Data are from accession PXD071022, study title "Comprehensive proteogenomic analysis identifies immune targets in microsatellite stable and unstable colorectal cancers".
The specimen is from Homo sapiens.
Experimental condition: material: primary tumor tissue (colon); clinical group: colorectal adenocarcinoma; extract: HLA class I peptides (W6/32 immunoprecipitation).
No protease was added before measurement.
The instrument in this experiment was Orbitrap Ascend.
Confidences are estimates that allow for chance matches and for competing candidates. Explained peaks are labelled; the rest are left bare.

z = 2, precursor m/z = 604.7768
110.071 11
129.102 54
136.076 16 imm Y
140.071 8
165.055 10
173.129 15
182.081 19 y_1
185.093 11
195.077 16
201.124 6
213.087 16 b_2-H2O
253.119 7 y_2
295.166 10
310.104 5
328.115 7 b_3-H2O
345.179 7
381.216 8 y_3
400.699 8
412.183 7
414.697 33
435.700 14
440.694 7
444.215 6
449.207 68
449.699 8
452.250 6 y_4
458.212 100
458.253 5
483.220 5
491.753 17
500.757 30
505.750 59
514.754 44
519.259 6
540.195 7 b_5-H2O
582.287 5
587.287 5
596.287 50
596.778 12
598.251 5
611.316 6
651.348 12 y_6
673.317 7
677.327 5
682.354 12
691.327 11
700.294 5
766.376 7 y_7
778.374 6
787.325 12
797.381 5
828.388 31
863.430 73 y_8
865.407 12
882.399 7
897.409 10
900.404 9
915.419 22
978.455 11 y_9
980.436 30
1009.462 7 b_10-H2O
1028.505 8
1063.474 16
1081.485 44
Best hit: ETDPDAQAKAY [secure]
Mods: none | Elemental formula: C51H77N13O21 | Monoisotopic mass: 1207.5357 Da | Error: +2.8 ppm | Matched intensity: 18% | Bonds covered: 8 of 10 | Source protein: F-box/WD repeat-containing protein 9 (FBXW9, Q5XUX1) | Taxon: Homo sapiens | Precursor neutral mass: 1207.539 Da
Apparently also in the isolation window: KTDSTGTHSLY/2 at m/z 605.29, with y_2 (295.166), b_3 (345.179), y_4 (519.259), y_6 (677.327), b_7 (691.327), y_7 (778.374), b_8 (828.388), y_8 (865.407), b_9 (915.419), y_9 (980.436), b_10 (1028.505), y_10 (1081.485)